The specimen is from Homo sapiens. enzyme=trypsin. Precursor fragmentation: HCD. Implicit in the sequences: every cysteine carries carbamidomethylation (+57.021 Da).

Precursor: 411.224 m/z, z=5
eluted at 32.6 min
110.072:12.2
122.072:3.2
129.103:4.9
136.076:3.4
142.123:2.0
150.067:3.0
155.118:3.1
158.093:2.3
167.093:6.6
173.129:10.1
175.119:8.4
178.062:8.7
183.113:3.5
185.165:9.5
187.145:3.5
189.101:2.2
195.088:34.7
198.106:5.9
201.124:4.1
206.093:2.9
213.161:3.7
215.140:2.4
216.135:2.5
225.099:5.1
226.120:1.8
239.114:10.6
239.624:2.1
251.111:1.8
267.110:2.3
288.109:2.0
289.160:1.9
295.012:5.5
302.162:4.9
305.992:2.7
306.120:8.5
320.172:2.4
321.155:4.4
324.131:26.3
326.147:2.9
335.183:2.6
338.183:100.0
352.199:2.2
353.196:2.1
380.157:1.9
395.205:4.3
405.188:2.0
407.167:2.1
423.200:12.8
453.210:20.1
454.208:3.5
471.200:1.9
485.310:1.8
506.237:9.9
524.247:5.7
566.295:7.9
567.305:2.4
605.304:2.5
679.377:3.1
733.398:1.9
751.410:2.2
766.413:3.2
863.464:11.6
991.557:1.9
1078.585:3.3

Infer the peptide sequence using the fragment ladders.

A precursor at m/z 411.224 with charge 5+ means a neutral mass of 2051.084 Da.

y-ion ladder, read starting at the C-terminus, from H2O plus a proton (19.018):
y1 175.119: +156.101 = R
y2 338.183: +163.064 = Y
y3 453.210: +115.027 = D
y4 566.295: +113.085 = L/I
y5 679.377: +113.082 = L/I
y6 766.413: +87.036 = S
y7 863.464: +97.051 = P
y8 991.557: +128.093 = K
y9 1078.585: +87.028 = S
From the last y ion up to MH+: 973.51 = a stretch of undetermined residues

b-ion series, N-terminus onward, starting at 1.007 (a proton):
b2 195.088: +194.081 = a gap, perhaps G + H
b3 324.131: +129.043 = E
b4 423.200: +99.069 = V
b5 524.247: +101.047 = T

The complement of y 1078.585 lies 450.27 from b 524.247: a stretch of undetermined residues

These steps get as far as <gap 194.081>EVT<gap 450.27>SKPSLLDYR, leaving the gaps open. Mass does not tell L from I, so L stands for either.

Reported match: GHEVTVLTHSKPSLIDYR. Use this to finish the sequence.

194.081 Da is GH, whose residues add up to 194.080.
450.27 Da is VLTH, whose residues add up to 450.259.
Its calculated mass is 2051.080 Da, and the precursor gives 2051.084.

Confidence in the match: almost certain, 99%
Peaks accounted for: 175.119: y1 | 338.183: y2 | 453.210: y3 | 566.295: y4 | 679.377: y5 | 766.413: y6 | 863.464: y7 | 991.557: y8 | 1078.585: y9 | 195.088: b2 | 324.131: b3 | 423.200: b4 | 524.247: b5 | 158.093: y1-NH3 | 320.172: y2-H2O | 321.155: y2-NH3 | 306.120: b3-H2O | 405.188: b4-H2O | 506.237: b5-H2O | 605.304: b6-H2O | 167.093: a2 | 395.205: a4 | 173.129: int(VT-CO) | 183.113: int(VT-H2O) | 185.165: int(VL-CO) | 187.145: int(LT-CO) | 201.124: int(VT) | 213.161: int(VL) | 215.140: int(LT) | 216.135: int(SK) | 225.099: int(HS) | 239.114: int(TH) | 267.110: int(HE) | 326.147: int(THS) | 335.183: int(HSK-H2O) | 352.199: int(LTH) | 353.196: int(HSK) | 110.072: imm. H | 136.076: imm. Y